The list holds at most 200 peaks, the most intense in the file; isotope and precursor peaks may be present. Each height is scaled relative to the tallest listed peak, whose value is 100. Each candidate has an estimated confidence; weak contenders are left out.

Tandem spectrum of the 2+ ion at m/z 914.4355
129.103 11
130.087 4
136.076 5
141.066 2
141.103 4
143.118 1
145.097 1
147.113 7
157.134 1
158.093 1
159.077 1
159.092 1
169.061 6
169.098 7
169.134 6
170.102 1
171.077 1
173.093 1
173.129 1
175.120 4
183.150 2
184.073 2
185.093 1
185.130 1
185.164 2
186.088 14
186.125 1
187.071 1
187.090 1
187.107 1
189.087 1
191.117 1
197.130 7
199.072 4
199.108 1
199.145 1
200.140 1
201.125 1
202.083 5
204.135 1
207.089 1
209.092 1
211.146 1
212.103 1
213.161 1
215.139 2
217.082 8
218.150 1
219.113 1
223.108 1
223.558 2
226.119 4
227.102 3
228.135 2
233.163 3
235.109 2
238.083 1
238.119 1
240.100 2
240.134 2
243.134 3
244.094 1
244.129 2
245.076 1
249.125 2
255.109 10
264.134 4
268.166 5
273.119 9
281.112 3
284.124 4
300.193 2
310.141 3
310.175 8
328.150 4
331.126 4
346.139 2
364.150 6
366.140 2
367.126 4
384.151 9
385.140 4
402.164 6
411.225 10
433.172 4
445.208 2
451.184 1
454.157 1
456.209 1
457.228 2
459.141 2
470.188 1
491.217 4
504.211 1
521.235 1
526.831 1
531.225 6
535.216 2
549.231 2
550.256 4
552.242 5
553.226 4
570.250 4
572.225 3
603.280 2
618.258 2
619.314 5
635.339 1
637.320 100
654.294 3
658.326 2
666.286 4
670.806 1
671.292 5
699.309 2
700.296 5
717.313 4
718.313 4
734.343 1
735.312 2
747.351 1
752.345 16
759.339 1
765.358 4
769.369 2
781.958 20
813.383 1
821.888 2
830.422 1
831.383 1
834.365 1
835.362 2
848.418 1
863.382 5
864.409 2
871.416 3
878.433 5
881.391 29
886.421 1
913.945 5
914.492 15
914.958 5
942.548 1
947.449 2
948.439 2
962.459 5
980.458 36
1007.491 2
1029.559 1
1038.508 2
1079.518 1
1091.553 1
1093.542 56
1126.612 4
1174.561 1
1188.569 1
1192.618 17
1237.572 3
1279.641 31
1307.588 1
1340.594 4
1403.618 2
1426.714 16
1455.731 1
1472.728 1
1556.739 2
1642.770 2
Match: ANSEFSVLVEDPETYK (high, 99%)
PTMs: none
Elemental formula: C81H122N18O30
Theoretical neutral mass: 1826.8574 Da
Precursor mass error: -0.5 ppm
Matched intensity: 66%
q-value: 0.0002
Taxon: Verticillium dahliae
Observed mass: 1826.856 Da
Specificity: one end was not made by the enzyme
Order not shown by the fragments: A1-N2, P12-E13
Fragment matches: 637.320 (y5+); 1093.542 (y9+); 980.458 (y8+); 1279.641 (y11+); 881.391 (y7+); 1192.618 (y10+); 752.345 (y6+); 1426.714 (y12+); 186.088 (b2+); 129.103 (y1-H2O+); 411.225 (y3+); 255.109 (b3-H2O+); 384.151 (b4-H2O+); 273.119 (b3+); 217.082 (int(SE)); 310.175 (y2+); 169.098 (int(SV-H2O)); 147.113 (y1+); 364.150 (int(SEF)); 531.225 (b5-H2O+); 402.164 (b4+); 169.061 (b2-NH3+); 863.382 (y7-H2O+); 619.314 (y5-H2O+); 136.076 (imm(Y)); 202.083 (int(NS)); 385.140 (b4-NH3+); 328.150 (int(PET)); 718.313 (b7-NH3+); 717.313 (b7-H2O+); 199.072 (int(SE-H2O)); 331.126 (int(NSE)); 130.087 (y1-NH3+); 491.217 (int(PETY)); 227.102 (int(PE)); 310.141 (int(PET-H2O)); 346.139 (int(SEF-H2O)); 300.193 (int(SVL)); 735.312 (y6-NH3+); 549.231 (b5+); 769.369 (y13-H2O++); 235.109 (int(FS)); 457.228 (int(LVED)); 184.073 (int(NS-H2O)); 185.164 (int(VL-CO)); 618.258 (b6-H2O+); 821.888 (y14++); 1642.770 (y14+); 213.161 (int(VL)); 199.108 (int(PE-CO)); 848.418 (b8+); 521.235 (a5+); 187.107 (int(SV)); 813.383 (y14-NH3++); 209.092 (int(PE-H2O)); 158.093 (a2+); 451.184 (int(SEFS)); 831.383 (b8-NH3+); 734.343 (y6-H2O+); 245.076 (int(ED)); 170.102 (int(SV-H2O) isotope); 189.087 (int(SE-CO)); 187.090 (b2+ isotope)

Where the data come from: The biological source of the sample is Verticillium dahliae JR2. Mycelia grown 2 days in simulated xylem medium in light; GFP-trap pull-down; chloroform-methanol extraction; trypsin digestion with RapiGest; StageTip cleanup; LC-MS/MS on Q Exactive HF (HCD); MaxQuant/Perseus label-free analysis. Sample details: strain: JR2; material: mycelium; medium: simulated xylem medium; time: 2 days; extract: GFP pull-down eluate. Cleavage enzyme: trypsin. Instrument for these spectra: Q Exactive HF. These are deconvoluted peaks, so an ion of higher charge, the precursor included, can appear at its 1+ m/z.